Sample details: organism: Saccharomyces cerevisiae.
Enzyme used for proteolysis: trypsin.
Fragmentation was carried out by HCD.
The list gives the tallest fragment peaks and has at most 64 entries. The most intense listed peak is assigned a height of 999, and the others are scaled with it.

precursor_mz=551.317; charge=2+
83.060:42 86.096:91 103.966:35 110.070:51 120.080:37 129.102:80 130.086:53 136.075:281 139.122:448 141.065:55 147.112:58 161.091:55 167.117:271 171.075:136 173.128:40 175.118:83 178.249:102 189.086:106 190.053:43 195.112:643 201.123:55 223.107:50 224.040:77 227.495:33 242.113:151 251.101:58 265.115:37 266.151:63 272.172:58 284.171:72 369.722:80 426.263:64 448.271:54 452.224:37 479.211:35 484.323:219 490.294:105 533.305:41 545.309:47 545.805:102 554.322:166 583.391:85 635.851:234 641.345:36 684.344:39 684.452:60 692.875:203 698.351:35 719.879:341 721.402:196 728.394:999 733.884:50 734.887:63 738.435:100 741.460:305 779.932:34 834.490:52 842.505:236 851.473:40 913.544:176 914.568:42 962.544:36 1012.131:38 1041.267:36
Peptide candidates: {"STATGTVPVLR": "99%"}
Mods: none
Elemental formula: C47H84N14O16
Theoretical neutral mass: 1100.6190 Da
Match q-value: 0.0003
Neutral mass: 1100.619 Da
Peak assignments:
86.096: imm L/I
161.091: a2
171.075: b2-H2O
175.118: y1
189.086: b2
242.113: b3-H2O
448.271: y9-H2O²⁺
484.323: y4
583.391: y5
741.460: y7
842.505: y8
913.544: y9